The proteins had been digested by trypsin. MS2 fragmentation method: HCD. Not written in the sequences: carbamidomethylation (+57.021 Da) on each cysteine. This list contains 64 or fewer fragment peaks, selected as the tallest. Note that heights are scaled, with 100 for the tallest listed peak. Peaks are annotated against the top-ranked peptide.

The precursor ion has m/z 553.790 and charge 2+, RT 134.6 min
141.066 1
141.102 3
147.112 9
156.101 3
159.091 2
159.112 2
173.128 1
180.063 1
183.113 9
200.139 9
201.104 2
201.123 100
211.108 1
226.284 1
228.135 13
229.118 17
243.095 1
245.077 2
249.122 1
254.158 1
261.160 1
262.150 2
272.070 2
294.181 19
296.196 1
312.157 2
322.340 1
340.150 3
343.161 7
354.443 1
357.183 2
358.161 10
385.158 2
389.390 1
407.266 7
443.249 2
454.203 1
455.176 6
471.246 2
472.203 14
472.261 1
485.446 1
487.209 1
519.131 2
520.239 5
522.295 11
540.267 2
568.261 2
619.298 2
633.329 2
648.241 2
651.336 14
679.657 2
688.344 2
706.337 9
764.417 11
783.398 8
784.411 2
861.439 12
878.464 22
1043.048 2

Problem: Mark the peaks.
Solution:
y(1) +K: 147.112
y(2) +F: 294.181
y(3) +I: 407.266
y(4) +D: 522.295
y(5) +E: 651.336
y(6) +L: 764.417
y(7) +N: 878.464
b(2) +DL: 229.118
b(3) +N: 343.161
y(5)-18: 633.329
y(7)-17: 861.439
b(2)-18: 211.108
b(5)-17: 568.261
a(2): 201.123
int(LN-28): 200.139
int(LN): 228.135
int(ED): 245.077
int(IF): 261.160
int(LED-18): 340.150
int(LED): 358.161
int(LEDI): 471.246
int(NLED): 472.203

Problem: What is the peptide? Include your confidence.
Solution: DLNLEDIFK
Reliability: secure

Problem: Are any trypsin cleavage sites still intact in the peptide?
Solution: None were missed.